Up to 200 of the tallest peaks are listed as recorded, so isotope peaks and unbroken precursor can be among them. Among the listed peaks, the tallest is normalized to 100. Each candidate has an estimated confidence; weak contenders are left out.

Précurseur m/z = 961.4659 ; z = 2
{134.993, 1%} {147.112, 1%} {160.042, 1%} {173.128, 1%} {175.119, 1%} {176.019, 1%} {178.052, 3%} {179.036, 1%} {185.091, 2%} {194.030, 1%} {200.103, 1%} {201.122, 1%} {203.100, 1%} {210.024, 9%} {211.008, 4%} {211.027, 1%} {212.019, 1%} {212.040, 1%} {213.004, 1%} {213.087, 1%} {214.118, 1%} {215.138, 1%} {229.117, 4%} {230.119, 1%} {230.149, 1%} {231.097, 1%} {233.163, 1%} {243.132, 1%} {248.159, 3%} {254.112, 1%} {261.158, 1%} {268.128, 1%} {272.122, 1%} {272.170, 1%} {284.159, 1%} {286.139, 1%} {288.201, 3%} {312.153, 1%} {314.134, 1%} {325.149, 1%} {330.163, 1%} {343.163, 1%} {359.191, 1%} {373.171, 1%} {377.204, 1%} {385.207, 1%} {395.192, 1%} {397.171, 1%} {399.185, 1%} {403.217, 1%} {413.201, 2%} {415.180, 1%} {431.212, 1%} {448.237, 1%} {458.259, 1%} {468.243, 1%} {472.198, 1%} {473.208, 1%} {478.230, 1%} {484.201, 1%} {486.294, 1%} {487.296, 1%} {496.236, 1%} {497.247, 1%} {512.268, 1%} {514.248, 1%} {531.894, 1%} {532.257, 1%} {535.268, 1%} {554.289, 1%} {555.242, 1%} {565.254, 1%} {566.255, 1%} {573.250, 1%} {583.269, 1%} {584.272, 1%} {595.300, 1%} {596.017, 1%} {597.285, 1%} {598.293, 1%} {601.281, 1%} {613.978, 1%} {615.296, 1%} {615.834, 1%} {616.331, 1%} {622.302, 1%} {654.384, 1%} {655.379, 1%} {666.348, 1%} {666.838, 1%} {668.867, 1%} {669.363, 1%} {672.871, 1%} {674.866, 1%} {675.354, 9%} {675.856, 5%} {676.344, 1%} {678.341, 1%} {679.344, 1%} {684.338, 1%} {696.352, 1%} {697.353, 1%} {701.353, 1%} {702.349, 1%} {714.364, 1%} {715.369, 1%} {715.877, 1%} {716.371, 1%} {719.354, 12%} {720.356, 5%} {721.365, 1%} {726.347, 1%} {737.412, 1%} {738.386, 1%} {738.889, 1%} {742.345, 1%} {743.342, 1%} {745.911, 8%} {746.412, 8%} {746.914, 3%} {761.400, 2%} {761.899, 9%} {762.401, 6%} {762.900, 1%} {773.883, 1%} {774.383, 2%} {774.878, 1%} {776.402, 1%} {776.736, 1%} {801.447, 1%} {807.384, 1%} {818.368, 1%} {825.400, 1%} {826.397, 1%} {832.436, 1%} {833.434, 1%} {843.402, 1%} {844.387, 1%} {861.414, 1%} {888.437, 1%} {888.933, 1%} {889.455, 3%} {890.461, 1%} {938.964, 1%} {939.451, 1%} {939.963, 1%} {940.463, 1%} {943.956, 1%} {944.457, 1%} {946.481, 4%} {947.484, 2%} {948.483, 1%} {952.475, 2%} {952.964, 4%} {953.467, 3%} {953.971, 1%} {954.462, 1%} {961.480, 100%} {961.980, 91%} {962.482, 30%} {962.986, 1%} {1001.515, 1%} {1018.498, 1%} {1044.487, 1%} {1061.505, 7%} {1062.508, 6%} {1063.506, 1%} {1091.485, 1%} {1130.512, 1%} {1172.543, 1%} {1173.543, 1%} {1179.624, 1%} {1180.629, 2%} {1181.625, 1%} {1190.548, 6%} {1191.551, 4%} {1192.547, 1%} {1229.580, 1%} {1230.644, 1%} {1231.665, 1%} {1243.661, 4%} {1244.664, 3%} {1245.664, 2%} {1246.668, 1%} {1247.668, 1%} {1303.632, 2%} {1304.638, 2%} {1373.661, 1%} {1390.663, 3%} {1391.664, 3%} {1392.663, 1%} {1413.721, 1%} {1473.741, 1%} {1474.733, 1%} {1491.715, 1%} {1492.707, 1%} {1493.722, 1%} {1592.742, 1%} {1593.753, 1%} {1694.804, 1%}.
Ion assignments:
- 147.112: y1 +K
- 248.159: y2 +T
- 377.204: y3 +E
- 448.237: y4 +A
- 535.268: y5 +S
- 622.302: y6 +S
- 719.354: y7 +P
- 832.436: y8 +L
- 889.455: y9 +G
- 946.481: y10 +G
- 1061.505: y11 +N(+0.98)
- 1190.548: y12 +E
- 1303.632: y13 +L
- 1390.663: y14 +S
- 1491.715: y15 +T
- 229.117: b2 +VE
- 330.163: b3 +T
- 431.212: b4 +T
- 532.257: b5 +T
- 861.414: b8 +SLE
- 230.149: y2-H2O
- 359.191: y3-H2O
- 1044.487: y11-NH3
- 1172.543: y12-H2O
- 312.153: b3-H2O
- 413.201: b4-H2O
- 514.248: b5-H2O
- 601.281: b6-H2O
- 714.364: b7-H2O
- 843.402: b8-H2O
- 201.122: a2
- 403.217: a4
- 254.112: int(PSS-H2O)
- 272.122: int(PSS)
- 385.207: int(LPSS)
- 415.180: int(LEN(+0.98)G)
- 472.198: int(PSSAE)
- 573.250: int(PSSAET)
- 230.119: b2 13C
- 720.356: y7 13C
- 721.365: y7 13C2
- 833.434: y8 13C
- 890.461: y9 13C
- 947.484: y10 13C
- 948.483: y10 13C2
- 1062.508: y11 13C
- 1063.506: y11 13C2
- 1173.543: y12-H2O 13C
- 1191.551: y12 13C
- 1192.547: y12 13C2
- 1304.638: y13 13C
- 1391.664: y14 13C
- 1392.663: y14 13C2
- 1492.707: y15 13C
- 1493.722: y15 13C2
Peptide matches:
1. VETTTSLEN(+0.98)GGLPSSAETK - 99%
Formula: C79H132N20O35 | Calculated mass: 1920.9164 Da | Bonds covered: 17 of 18 | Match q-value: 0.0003 | Protein: Clustered mitochondria protein homolog (Cluh, Q5SW19) | Taxon: Mus musculus | Neutral mass: 1920.917 Da | Stretches of unproven order: V1-E2

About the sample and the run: Species in the dataset: Homo sapiens and Mus musculus. Proteolytic enzyme: trypsin. MS instrument: Q Exactive.